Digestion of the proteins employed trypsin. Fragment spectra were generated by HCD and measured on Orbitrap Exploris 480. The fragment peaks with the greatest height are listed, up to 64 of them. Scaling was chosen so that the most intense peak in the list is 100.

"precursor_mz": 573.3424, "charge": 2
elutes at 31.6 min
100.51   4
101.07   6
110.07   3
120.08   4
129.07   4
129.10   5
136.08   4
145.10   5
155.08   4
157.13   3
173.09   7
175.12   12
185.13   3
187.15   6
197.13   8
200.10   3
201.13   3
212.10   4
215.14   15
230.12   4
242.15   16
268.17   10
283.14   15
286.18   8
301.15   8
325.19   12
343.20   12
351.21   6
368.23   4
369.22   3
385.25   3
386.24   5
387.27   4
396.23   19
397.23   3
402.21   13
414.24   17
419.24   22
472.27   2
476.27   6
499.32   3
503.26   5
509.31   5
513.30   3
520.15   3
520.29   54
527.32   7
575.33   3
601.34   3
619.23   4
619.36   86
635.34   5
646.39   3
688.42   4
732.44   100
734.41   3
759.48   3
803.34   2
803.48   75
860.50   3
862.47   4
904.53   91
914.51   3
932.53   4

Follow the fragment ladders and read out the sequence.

Precursor record: m/z 573.3424 | charge 2+ | neutral mass 1144.670 Da.

y series | from C-terminus | start H2O + H+ (19.018):
y1 175.12: +156.10 = R
y3 419.24: +244.12 = a mass that would fit F + P, or L/I + M
y4 520.29: +101.05 = T
y5 619.36: +99.07 = V
y6 732.44: +113.08 = L/I
y7 803.48: +71.04 = A
y8 904.53: +101.05 = T
Step from the last y ion to MH+: 241.15 = a mass that would fit L/I + Q

b series, reading in from the N-terminus, initial value a proton (1.007):
b? 129.07: +128.06 = a mass that would fit Q, or A + G
b? 242.15: +113.08 = L/I
b? 343.20: +101.05 = T
b? 414.24: +71.04 = A
b? 527.32: +113.08 = L/I

These steps get as far as [128.06 Da]LTALVT[244.12 Da]R, leaving the gaps open. Read L as L or I.

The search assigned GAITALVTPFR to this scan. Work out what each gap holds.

GA accounts for the 128.06 gap (calc. 128.059).
PF accounts for the 244.12 gap (calc. 244.121).
Total: 1144.660 Da calculated, 1144.670 Da from the precursor.

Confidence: 99%
Peak labels: y6 at 732.44, y8 at 904.53, y5 at 619.36, y7 at 803.48, y4 at 520.29, y3 at 419.24, b5-18 at 396.23, b5 at 414.24, b3 at 242.15, int. IT at 215.14, y3-17 at 402.21, b4 at 343.20, b4-18 at 325.19, y1 at 175.12, int. AIT-18 at 268.17, int. IT-18 at 197.13, int. AIT at 286.18, int. TA at 173.09, b6 at 527.32, int. IT-28 at 187.15, a2 at 101.07, int. TA-28 at 145.10, a5 at 386.24, y9^2 at 509.31, y4-17 at 503.26, b2 at 129.07, Imm-F at 120.08, int. TA-18 at 155.08, int. AI-28 at 157.13, y5-18 at 601.34, int. VT at 201.13, a6 at 499.32, int. AI at 185.13, int. TALV at 385.25